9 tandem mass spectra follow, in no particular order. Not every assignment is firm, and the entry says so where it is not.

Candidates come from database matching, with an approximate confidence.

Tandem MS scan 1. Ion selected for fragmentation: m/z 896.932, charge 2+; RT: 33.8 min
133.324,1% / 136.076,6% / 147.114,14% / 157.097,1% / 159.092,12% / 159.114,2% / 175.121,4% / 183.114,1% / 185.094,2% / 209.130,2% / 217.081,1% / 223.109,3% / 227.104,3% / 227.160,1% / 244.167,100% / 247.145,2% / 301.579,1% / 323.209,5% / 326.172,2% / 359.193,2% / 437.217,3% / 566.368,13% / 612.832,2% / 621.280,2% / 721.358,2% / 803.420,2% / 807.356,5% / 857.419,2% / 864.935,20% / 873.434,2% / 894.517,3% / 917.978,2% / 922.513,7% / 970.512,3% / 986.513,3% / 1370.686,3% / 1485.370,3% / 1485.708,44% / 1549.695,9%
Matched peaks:
147.114  y1 +K
244.167  y2 +P
359.193  y3 +D
621.280  y5 +MM
807.356  y6 +W
873.434  b7
437.217  b7++
986.513  b8 +I
1549.695  b12
922.513  b8-CH4SO
1370.686  b11-CH4SO
1485.708  b12-CH4SO
864.935  precursor-CH4SO++
159.092  immonium W
Peptide: [Acetyl]-RM[Oxidation]NTLQAIWMMDPK (prob. 0.35)

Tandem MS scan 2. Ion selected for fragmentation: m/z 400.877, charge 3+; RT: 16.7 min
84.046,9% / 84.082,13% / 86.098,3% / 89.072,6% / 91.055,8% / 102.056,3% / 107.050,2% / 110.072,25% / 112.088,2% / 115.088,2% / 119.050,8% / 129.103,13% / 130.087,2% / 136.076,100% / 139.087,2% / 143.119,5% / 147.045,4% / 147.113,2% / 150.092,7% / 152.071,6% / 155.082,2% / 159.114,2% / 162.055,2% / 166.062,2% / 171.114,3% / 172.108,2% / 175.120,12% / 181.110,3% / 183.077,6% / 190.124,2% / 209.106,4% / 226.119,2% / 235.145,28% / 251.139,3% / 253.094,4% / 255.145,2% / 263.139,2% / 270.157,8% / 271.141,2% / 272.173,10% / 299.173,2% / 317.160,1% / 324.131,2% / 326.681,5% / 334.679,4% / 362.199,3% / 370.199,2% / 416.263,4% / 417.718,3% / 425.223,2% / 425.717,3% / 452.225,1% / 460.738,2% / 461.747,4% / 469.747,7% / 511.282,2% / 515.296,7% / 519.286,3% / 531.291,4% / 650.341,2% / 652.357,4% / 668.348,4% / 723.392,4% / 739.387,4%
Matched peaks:
175.120  y1 +R
416.263  y3 +KP[Oxidation]
531.291  y4 +D
668.348  y5 +H
334.679  y5++
739.387  y6 +A
370.199  y6++
469.747  y8++ +AQ
519.286  y9++ +V
263.139  b2 +YV
270.157  y2-H2O
271.141  y2-NH3
650.341  y5-H2O
425.223  y7-H2O++
425.717  y7-NH3++
460.738  y8-H2O++
235.145  a2
143.119  VA-CO internal
171.114  VA internal
181.110  AH-CO internal
209.106  AH internal
253.094  HD internal
299.173  VAQ internal
324.131  AHD internal
452.225  AHDK internal
84.046  immonium Q-NH3
84.082  immonium K-NH3
110.072  immonium H
112.088  immonium R-NH3
136.076  immonium Y
Peptide: YVAQAHDKP[Oxidation]R (prob. 0.40); else YVAQAH[Oxidation]DKPR (prob. 0.25)
Localization is not certain.

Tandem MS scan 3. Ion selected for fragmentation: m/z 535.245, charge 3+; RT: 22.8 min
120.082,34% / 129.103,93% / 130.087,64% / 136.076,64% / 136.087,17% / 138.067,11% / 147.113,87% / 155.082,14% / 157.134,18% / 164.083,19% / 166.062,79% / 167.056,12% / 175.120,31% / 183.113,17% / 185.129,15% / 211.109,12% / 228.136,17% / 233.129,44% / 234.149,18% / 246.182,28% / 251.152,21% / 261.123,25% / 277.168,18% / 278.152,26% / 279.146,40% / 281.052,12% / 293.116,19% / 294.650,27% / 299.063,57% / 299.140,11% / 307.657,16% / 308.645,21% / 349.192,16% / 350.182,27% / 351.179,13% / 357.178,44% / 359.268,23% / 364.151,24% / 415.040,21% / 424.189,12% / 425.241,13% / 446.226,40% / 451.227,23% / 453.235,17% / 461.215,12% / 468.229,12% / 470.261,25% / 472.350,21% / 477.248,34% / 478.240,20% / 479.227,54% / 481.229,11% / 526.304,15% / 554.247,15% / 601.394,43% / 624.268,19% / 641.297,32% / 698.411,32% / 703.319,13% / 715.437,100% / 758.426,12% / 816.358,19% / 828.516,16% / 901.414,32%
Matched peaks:
147.113  y1 +K
278.152  y2 +M
349.192  y3 +A
478.240  y4 +E
641.297  y5 +Y
901.414  y7 +PY
166.062  b1 +[Formyl]-H
279.146  b2 +L
350.182  b3 +A
479.227  b4 +E
308.645  b5++ +H
703.319  b6 +S
129.103  y1-H2O
130.087  y1-NH3
624.268  y5-NH3
554.247  y9-H2O++
461.215  b4-H2O
138.067  a1
251.152  a2
364.151  YEA internal
424.189  PYY internal
136.076  immonium Y
Peptide: [Formyl]-HLAEHSPYYEAMK (prob. 0.90)

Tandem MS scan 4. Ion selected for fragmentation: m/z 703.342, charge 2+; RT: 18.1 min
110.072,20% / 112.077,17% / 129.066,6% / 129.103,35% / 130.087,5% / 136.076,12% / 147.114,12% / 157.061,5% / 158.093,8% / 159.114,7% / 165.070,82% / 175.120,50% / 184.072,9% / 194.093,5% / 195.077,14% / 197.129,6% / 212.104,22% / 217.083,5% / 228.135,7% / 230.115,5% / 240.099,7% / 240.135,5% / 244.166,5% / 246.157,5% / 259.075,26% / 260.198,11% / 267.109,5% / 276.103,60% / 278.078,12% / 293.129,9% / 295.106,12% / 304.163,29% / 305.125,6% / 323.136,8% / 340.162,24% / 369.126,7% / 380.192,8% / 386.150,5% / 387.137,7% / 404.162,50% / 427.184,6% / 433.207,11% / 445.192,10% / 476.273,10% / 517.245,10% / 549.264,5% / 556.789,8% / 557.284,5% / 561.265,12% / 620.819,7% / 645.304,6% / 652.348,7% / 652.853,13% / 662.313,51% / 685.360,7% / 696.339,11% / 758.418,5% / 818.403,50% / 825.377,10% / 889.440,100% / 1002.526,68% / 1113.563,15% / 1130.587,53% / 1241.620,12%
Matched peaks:
175.120  y1 +R
304.163  y2 +E
433.207  y3 +E
561.265  y4 +Q
662.313  y5 +T
818.403  y6 +K[Formyl]
889.440  y7 +A
1002.526  y8 +L
1130.587  y9 +Q
276.103  b2 +M[Oxidation]Q
404.162  b3 +Q
517.245  b4 +L
158.093  y1-NH3
1113.563  y9-NH3
556.789  y9-H2O++
557.284  y9-NH3++
1241.620  y10-NH3
620.819  y10-H2O++
212.104  b2-CH4SO
259.075  b2-NH3
340.162  b3-CH4SO
386.150  b3-H2O
387.137  b3-NH3
228.135  AK[Formyl] internal
230.115  TQ internal
Peptide: M[Oxidation]QQLAK[Formyl]TQEER (prob. 0.90)

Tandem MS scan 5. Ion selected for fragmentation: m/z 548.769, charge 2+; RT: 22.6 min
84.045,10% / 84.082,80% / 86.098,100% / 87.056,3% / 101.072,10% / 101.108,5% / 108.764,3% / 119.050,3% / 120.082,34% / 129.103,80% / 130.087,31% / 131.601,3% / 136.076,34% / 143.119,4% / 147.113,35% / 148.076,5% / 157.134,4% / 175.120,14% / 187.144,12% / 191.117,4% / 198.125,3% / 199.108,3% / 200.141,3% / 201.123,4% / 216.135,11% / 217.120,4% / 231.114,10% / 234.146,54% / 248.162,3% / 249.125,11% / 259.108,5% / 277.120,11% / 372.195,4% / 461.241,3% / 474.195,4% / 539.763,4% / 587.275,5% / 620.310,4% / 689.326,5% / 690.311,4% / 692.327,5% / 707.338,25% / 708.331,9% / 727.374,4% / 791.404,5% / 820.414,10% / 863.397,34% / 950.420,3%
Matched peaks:
147.113  y1 +K
234.146  y2 +S
620.310  y5 +RDD
707.338  y6 +S
820.414  y7 +I
461.241  y8++ +T
277.120  b2 +[Formyl]-FT
863.397  b7
950.420  b8 +S
129.103  y1-H2O
130.087  y1-NH3
216.135  y2-H2O
217.120  y2-NH3
689.326  y6-H2O
690.311  y6-NH3
259.108  b2-H2O
372.195  b3-H2O
148.076  a1
249.125  a2
539.763  precursor-H2O++
201.123  IS internal
474.195  SRDD internal
84.082  immonium K-NH3
86.098  immonium L/I
101.108  immonium K
120.082  immonium F
Peptide: [Formyl]-FTISRDDSK (prob. 0.90)

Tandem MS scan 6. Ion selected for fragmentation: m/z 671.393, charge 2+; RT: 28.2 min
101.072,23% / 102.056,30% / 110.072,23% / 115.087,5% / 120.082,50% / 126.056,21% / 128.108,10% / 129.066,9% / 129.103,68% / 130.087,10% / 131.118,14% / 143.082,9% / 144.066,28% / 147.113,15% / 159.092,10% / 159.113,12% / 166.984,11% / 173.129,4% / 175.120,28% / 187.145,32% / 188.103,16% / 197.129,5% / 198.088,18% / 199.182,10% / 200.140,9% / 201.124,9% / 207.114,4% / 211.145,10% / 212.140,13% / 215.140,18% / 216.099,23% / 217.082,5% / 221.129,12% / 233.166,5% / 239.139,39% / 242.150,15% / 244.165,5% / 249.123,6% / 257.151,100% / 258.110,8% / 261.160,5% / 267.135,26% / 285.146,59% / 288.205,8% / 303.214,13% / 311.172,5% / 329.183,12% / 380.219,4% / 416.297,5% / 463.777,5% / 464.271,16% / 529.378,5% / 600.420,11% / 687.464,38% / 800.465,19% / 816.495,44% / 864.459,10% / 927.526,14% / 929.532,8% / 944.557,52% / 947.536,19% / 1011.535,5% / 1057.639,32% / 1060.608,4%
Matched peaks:
147.113  y1 +K
303.214  y2 +R
416.297  y3 +I
529.378  y4 +L
600.420  y5 +A
816.495  y7 +ES
944.557  y8 +Q
1057.639  y9 +L
285.146  b2 +[Acetyl]-EL
129.103  y1-H2O
130.087  y1-NH3
927.526  y8-NH3
463.777  y8-H2O++
464.271  y8-NH3++
267.135  b2-H2O
380.219  b3-H2O
144.066  a1
257.151  a2
217.082  ES internal
242.150  LQ internal
258.110  QE internal
101.072  immonium Q
102.056  immonium E
Peptide: [Acetyl]-ELLQESALIRK (prob. 0.30)

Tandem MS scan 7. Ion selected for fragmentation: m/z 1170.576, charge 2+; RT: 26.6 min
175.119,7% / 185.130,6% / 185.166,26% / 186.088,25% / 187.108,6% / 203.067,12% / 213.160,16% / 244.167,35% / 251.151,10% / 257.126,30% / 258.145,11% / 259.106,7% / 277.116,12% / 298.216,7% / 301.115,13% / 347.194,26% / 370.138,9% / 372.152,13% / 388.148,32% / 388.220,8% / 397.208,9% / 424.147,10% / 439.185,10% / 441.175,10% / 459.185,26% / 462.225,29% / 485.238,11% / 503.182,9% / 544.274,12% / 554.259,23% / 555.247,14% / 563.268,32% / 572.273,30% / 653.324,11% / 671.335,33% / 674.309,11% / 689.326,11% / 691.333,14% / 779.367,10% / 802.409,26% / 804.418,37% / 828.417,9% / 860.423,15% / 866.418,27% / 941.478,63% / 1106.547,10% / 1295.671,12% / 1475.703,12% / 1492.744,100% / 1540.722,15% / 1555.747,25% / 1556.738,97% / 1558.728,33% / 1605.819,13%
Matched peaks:
347.194  y3 +AEK
462.225  y4 +N[Deamidated]
563.268  y5 +T
691.333  y6 +Q
804.418  y7 +L
941.478  y8 +H
1556.738  y13
213.160  b2 +LV
671.335  b7
258.145  y2-H2O
674.309  y6-NH3
1492.744  y13-CH4SO
1605.819  y14-CH4SO
397.208  b4-H2O
653.324  b7-H2O
185.166  a2
257.126  GQA internal
301.115  DGQ internal
372.152  DGQA internal
388.148  SDGQ internal
503.182  PEM[Oxidation]E internal
Peptide: LVSDGQALPEM[Oxidation]EIHLQTN[Deamidated]AEK (prob. 0.85)

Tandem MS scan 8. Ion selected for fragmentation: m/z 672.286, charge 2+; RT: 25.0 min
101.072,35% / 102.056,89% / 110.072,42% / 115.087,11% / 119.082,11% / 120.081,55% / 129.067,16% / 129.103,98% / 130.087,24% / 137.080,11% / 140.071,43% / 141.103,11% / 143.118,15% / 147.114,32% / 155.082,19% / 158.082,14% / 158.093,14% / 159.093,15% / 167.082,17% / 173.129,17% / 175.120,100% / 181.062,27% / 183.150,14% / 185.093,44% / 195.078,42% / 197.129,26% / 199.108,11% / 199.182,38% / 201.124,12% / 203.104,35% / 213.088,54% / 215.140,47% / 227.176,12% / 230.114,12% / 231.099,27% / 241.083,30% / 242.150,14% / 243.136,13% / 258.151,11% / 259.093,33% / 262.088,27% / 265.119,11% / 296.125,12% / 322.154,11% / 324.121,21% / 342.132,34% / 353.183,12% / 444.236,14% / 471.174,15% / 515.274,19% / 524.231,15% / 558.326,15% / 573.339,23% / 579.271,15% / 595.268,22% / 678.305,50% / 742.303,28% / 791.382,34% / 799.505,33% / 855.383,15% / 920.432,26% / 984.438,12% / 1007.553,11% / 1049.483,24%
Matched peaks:
175.120  y1 +R
322.154  y2 +M[Oxidation]
579.271  y4 +AW
742.303  y5 +M[Dioxidation]
855.383  y6 +L
984.438  y7 +E
231.099  b2 +ET
158.093  y1-NH3
444.236  y3-CH4SO
515.274  y4-CH4SO
678.305  y5-CH4SO
920.432  y7-CH4SO
213.088  b2-H2O
342.132  b3-H2O
471.174  b4-H2O
102.056  a1
203.104  a2
159.093  immonium W
Peptide: ETEELM[Dioxidation]AWM[Oxidation]R (prob. 0.85)

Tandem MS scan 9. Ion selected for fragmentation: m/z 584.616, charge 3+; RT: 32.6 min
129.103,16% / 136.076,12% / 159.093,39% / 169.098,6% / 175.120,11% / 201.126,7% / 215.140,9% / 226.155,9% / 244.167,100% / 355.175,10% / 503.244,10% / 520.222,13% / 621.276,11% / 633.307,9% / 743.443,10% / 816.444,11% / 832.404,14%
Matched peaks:
244.167  y2 +PK
621.276  y5 +MMD
520.222  b4
633.307  b5 +L
832.404  b7 +QA
129.103  y1-H2O
226.155  y2-H2O
355.175  b3-CH4SO
215.140  TL internal
159.093  immonium W
Peptide: RM[Oxidation]N[Deamidated]TLQAIWMMDPK (prob. 0.85)

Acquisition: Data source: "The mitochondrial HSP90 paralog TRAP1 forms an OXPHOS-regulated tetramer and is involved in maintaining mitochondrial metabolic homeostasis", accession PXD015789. Biological source: Homo sapiens. Experimental condition: strain: HEK293T; material: mitochondrial lysate pull-down; treatment: bait: TRAP1 ΔStrap (hyperactive ATPase). Proteins were proteolysed with trypsin. Acquisition: HCD on Q Exactive.